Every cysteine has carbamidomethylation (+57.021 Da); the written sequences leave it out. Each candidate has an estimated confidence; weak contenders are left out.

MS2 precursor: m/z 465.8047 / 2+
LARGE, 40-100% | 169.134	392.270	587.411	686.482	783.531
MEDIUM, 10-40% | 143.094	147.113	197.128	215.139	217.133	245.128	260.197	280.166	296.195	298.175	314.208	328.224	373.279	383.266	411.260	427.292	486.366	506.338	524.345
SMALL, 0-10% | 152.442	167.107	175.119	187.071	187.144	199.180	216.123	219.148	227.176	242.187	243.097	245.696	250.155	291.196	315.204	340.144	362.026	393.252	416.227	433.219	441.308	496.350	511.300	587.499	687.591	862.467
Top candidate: FPVTILLK
Reliability: firm, 99%
Other possibilities: none
Mods: none | Chemical formula: C47H79N9O10 | Precursor error: -0.2 ppm | Cleavages seen: 7 of 7 | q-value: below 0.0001 | From protein: DNA-directed RNA polymerase subunit beta (rpoB, Q6MJ09) | Residues: 222-229 | Taxon: Bdellovibrio bacteriovorus | Stretches of unproven order: none
Marked peaks: y5 at 587.411, y7^2 at 392.270, y6 at 686.482, internal-PV-CO at 169.134, y7 at 783.531, y1 at 147.113, internal-PV at 197.128, a2 at 217.133, y2 at 260.197, internal-PVTIL at 524.345, internal-PVTI at 411.260, y3 at 373.279, internal-TIL at 328.224, internal-VTI-H2O at 296.195, internal-PVT at 298.175, internal-PVT-H2O at 280.166, b2 at 245.128, y7-H2O^2 at 383.266, internal-TI at 215.139, internal-VTI at 314.208, internal-VTIL at 427.292, y4 at 486.366, internal-TI-CO at 187.144, internal-IL at 227.176, y2-H2O at 242.187, internal-TILL at 441.308, internal-IL-CO at 199.180

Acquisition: Recorded for this sample: organism: Bdellovibrio bacteriovorus; material: cells; extract: whole cell extract; method: Q Exactive, HCD, 120 min gradient. Digestion of the proteins employed trypsin. These are HCD spectra.